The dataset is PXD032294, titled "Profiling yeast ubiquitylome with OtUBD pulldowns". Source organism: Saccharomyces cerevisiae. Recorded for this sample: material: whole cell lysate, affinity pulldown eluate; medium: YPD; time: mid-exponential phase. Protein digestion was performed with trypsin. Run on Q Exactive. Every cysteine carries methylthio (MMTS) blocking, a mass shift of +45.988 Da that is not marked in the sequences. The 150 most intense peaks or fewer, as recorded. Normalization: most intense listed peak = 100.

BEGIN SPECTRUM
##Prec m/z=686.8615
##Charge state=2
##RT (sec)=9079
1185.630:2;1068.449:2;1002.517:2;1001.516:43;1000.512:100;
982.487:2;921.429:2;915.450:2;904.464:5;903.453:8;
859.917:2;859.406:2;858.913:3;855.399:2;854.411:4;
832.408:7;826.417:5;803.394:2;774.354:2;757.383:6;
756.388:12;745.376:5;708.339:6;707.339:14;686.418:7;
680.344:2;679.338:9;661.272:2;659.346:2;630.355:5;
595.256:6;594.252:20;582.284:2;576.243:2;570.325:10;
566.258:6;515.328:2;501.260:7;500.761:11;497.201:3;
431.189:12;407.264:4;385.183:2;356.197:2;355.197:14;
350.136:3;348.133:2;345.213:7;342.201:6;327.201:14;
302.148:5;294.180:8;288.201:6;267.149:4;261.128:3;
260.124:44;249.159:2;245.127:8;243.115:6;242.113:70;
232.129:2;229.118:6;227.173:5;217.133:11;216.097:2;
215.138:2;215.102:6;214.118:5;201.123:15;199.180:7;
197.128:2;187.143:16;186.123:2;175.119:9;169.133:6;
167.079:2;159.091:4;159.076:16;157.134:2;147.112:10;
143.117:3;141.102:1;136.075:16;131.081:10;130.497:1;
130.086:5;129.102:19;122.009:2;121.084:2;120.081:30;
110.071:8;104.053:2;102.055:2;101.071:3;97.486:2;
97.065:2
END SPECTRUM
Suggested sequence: SATIPFGEYIFK (prob. 0.99)
Mods: none | Elemental formula: C67H97N13O18 | Calculated monoisotopic mass: 1371.7075 Da | Precursor error: +0.7 ppm | Intensity explained: 72% | Bonds covered: 9 of 11 | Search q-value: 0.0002
Peak identities: {"102.06": "immonium E", "120.08": "immonium F", "121.08": "immonium F M+1", "129.10": "y1-H2O", "130.09": "y1-NH3", "131.08": "a2", "136.08": "immonium Y", "147.11": "y1", "159.08": "b2", "187.14": "internal TI-CO", "197.13": "internal TI-H2O", "215.14": "internal TI", "217.13": "internal PF-CO", "232.13": "a3", "242.11": "b3-H2O", "243.12": "b3-H2O M+1", "245.13": "internal PF", "260.12": "b3", "261.13": "b3 M+1", "294.18": "y2", "302.15": "internal PFG", "350.14": "internal GEY", "355.20": "b4-H2O", "356.20": "b4-H2O M+1", "407.26": "y3", "431.19": "internal PFGE", "497.20": "internal FGEY", "500.76": "y8²⁺", "501.26": "y8²⁺ M+1", "570.33": "y4", "594.25": "internal PFGEY", "595.26": "internal PFGEY M+1", "707.34": "internal PFGEYI", "708.34": "internal PFGEYI M+1", "756.39": "y6", "803.39": "b8", "903.45": "y7", "904.46": "y7 M+1", "982.49": "y8-H2O", "1000.51": "y8", "1001.52": "y8 M+1", "1002.52": "y8 M+2"}